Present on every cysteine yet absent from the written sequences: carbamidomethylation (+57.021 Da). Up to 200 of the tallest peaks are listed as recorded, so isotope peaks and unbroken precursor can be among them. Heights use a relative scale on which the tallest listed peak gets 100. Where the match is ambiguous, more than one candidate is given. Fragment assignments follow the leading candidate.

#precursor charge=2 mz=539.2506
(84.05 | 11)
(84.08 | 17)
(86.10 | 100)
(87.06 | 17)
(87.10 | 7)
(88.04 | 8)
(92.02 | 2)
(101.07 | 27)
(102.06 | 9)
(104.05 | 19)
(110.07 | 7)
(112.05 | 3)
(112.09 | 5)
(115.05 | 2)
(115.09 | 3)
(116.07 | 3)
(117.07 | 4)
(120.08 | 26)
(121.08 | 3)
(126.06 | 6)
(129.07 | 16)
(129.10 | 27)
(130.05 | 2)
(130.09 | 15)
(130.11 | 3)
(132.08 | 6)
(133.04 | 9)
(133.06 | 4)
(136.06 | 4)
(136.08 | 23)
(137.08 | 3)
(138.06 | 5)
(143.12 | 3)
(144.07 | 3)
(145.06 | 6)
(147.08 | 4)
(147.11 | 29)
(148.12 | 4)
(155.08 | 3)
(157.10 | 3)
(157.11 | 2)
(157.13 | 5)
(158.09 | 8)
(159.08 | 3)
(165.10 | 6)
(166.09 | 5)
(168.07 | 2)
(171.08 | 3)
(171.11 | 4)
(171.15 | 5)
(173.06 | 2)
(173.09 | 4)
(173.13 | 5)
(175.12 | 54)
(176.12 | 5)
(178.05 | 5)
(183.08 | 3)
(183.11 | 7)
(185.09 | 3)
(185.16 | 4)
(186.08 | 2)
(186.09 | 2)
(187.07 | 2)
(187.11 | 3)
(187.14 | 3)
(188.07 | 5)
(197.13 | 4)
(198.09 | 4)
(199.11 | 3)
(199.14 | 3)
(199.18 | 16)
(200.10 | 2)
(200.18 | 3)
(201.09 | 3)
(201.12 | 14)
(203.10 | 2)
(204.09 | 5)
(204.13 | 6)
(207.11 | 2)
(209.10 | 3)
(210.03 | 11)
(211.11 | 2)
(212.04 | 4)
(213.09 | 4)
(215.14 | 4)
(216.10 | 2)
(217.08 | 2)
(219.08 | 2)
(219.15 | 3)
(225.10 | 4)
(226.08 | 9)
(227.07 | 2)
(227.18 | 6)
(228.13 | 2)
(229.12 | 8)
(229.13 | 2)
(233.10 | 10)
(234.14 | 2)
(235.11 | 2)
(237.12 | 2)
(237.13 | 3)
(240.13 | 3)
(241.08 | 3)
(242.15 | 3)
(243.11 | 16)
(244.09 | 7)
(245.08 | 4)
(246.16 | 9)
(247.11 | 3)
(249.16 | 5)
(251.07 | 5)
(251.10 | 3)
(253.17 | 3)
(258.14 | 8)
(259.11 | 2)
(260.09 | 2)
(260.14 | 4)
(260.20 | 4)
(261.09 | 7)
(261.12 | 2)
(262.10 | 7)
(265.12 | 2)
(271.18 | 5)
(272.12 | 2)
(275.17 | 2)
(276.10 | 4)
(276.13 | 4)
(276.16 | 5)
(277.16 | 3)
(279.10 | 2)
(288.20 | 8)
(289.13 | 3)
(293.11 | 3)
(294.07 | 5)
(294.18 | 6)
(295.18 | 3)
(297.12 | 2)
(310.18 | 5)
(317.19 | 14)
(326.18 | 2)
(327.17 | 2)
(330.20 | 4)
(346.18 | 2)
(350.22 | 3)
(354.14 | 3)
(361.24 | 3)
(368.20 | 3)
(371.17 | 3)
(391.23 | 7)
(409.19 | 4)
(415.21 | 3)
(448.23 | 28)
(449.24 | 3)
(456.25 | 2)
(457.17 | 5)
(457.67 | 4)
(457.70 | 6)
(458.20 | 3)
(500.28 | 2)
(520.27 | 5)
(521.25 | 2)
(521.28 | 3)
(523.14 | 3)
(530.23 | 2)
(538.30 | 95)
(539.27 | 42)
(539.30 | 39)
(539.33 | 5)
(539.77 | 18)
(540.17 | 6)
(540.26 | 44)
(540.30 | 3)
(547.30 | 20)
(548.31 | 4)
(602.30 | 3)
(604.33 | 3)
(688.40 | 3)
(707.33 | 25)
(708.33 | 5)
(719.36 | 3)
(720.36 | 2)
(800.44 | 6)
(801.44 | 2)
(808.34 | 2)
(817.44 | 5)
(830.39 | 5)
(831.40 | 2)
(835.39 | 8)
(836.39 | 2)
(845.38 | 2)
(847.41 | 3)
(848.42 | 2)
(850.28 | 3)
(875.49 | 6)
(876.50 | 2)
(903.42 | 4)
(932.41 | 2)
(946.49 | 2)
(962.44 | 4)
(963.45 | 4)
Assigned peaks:
175.12 y1 +R
246.16 y2 +A
317.19 y3 +A
448.23 y4 +M
547.30 y5 +V
707.33 y6 +C
835.39 y7 +Q
129.07 b2 +GA
243.11 b3 +N
371.17 b4 +Q
157.11 y1-H2O
158.09 y1-NH3
229.13 y2-NH3
932.41 y8-NH3
225.10 b3-H2O
226.08 b3-NH3
354.14 b4-NH3
101.07 a2
84.05 imm(Q-NH3)
87.06 imm(N)
104.05 imm(M)
112.09 imm(R-NH3)
133.04 imm(C(cam))
176.12 y1 isotope
449.24 y4 isotope
548.31 y5 isotope
708.33 y6 isotope
836.39 y7 isotope
Best match: GANQCVMAAR [confident]
Calculated monoisotopic mass: 1076.4855 Da
Precursor mass error: +1.0 ppm
Species: Porites lobata
Observed mass: 1076.487 Da
Order not shown by the fragments: G1-A2

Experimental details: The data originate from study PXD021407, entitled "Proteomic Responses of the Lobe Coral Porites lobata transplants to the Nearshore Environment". The biological material was derived from Porites lobata. Conditions of this sample: material: coral fragment; extract: host S9 post-mitochondrial protein fraction, tryptic digest. Cleaved with trypsin. Setup: Q Exactive, HCD.